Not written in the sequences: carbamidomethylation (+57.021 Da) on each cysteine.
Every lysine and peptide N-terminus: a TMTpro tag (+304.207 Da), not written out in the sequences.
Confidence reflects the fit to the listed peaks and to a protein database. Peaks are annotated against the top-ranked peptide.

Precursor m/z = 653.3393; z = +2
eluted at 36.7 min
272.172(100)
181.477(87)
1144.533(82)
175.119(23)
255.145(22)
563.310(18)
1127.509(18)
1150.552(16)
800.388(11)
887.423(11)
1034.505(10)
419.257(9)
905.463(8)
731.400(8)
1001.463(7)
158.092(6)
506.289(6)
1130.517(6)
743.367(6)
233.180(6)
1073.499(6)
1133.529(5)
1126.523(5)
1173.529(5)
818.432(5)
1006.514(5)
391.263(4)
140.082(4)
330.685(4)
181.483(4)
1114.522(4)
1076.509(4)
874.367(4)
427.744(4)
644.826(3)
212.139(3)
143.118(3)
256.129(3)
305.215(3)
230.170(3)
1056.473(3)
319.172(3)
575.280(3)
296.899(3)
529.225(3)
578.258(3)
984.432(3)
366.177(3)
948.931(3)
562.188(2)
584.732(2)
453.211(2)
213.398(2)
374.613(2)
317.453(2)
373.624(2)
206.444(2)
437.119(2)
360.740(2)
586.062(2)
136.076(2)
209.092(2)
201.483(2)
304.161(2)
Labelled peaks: 158.092 (y1-NH3), 175.119 (y1), 255.145 (y2-NH3), 256.129 (int PAS), 272.172 (y2), 305.215 (tag ion), 391.263 (a1), 419.257 (b1), 506.289 (b2), 563.310 (b3), 575.280 (y5), 644.826 (p-NH3 2+), 731.400 (b5), 743.367 (y7), 800.388 (y8), 818.432 (b6), 887.423 (y9), 905.463 (b7), 1006.514 (a8), 1034.505 (b8), 1114.522 (b9-NH3)
Plausible peptides:
1) NSGPASSEPR - 99%
Modified residues: only the fixed ones
Chemical formula: C47[13C]7H89N15[15N]2O20
Calculated monoisotopic mass: 1304.6645 Da
Precursor error: -0.4 ppm
Explained intensity: 45%
Backbone bonds with an ion: 8 of 9
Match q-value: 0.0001
Precursor neutral mass: 1304.664 Da

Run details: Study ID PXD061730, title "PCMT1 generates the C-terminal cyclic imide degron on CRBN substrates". The study covers Homo sapiens and Mus musculus. Urea lysis, reduction and alkylation, methanol-chloroform precipitation, Lys-C/trypsin digestion, TMTpro 16-plex labelling, high-pH reverse-phase fractionation into 20 pooled fractions, LC-MS/MS on an Orbitrap Eclipse. Experimental condition: run type: fraction series; material: hippocampus; tmt channels: wild type and Crbn knockout mice (4 each); fraction: 7. The protease here was trypsin. MS/MS on Orbitrap Eclipse, fragmentation by HCD.